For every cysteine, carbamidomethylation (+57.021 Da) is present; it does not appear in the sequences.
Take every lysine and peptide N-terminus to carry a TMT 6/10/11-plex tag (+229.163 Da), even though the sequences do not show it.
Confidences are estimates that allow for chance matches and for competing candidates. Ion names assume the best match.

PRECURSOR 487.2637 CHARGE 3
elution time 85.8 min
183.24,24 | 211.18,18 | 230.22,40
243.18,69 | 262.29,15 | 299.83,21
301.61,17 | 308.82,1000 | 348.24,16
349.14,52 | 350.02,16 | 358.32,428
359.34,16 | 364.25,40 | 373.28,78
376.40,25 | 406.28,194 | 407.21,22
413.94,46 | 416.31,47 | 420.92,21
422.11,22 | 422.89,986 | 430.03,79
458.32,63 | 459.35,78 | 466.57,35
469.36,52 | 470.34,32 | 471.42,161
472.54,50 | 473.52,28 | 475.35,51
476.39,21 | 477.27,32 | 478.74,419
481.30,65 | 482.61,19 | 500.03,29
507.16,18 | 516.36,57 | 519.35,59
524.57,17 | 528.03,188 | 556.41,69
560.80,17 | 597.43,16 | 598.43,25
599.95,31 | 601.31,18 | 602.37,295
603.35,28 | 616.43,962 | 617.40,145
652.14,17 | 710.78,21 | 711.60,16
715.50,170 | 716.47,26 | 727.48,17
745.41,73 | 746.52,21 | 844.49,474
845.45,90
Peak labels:
y6++	308.82
b6++	422.89
y6	616.43
b6	844.49
b5++	358.32
b4	602.37
y4	406.28
b8++	528.03
b5	715.50
b3 or b7++	471.42
y6 M+1	617.40
b6 M+1	845.45
y7++	373.28
y7	745.41
b9++	556.41
y5	519.35
y3	349.14
b10++	599.95
b4 M+1	603.35
b5 M+1	716.47
y6-H2O	598.43
y4 M+1	407.21
y7 M+1	746.52
y3 M+1	350.02
Top hit: SPGMLEPLGSSR
ID confidence: 0.99
PTMs: only the fixed ones; Elemental formula: C59[13C]4H107N16[15N]O20S; Monoisotopic mass: 1458.7704 Da; Matched intensity: 77%; Protein: Serine/arginine repetitive matrix protein 2 (SRRM2, Q9UQ35); Protein's organism: Homo sapiens; Measured neutral mass: 1458.769 Da; Order not fixed by the main ion series: S1-M4, S11-R12

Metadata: The sample material stems from Homo sapiens. Digested with trypsin. Fragmentation was carried out by CID, with Orbitrap Fusion Lumos as the instrument. Fragment tolerance: 0.5 m/z.